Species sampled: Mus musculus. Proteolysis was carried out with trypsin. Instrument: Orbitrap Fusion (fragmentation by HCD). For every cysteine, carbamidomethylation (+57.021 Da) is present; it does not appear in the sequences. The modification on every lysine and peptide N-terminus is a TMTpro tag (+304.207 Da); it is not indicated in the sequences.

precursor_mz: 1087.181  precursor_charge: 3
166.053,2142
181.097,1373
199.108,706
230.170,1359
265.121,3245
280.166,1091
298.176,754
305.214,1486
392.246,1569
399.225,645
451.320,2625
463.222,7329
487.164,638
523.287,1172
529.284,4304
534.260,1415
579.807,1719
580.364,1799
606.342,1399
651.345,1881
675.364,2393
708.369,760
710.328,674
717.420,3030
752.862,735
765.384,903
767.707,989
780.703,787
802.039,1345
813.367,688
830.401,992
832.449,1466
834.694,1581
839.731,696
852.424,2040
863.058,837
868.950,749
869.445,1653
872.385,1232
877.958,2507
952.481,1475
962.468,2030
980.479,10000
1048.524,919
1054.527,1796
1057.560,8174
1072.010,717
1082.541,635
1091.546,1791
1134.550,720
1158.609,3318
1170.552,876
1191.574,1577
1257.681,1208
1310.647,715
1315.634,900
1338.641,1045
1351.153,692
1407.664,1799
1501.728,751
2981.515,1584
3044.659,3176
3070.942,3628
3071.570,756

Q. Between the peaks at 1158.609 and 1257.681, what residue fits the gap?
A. A difference of 99.072 is observed; it matches valine (V), residue mass 99.068.

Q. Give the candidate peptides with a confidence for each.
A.
- SMQGGSQPGGFS[Phospho]PGQSQVTPQDHEK, 0.95

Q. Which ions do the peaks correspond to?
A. y1 (451.32) | y2 (580.36) | y3 (717.42) | y4 (832.45) | y6 (1057.56) | y6 2+ (529.28) | y7 (1158.61) | y7 2+ (579.81) | y8 (1257.68) | y13 2+ (877.96) | b1 (392.25) | b2 (523.29) | b3 (651.35) | b4 (708.37) | b5 (765.38) | b6 (852.42) | b7 (980.48) | b9 (1134.55) | b10 (1191.57) | b11 (1338.64) | y13-H2O 2+ (868.95) | y13-NH3 2+ (869.45) | y18-H3PO4 2+ (1091.55) | b7-H2O (962.47) | b12-H3PO4 (1407.66) | a7 (952.48) | a11 (1310.65) | p-H3PO4 3+ (1054.53) | int. TP-H2O (181.10) | int. TP (199.11) | int. VTP-H2O (280.17) | int. VTP (298.18) | whole tag (305.21)

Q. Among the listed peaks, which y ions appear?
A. y1, y2, y3, y4, y6, y7, y8 and y13.

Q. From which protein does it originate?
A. Cleavage stimulation factor subunit 2 (Cstf2, Q8BIQ5), residues 516 to 540.

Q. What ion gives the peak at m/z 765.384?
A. The peak at m/z 765.384 is assigned to b5, which represents the first 5 residues (SMQGG), charge 1+.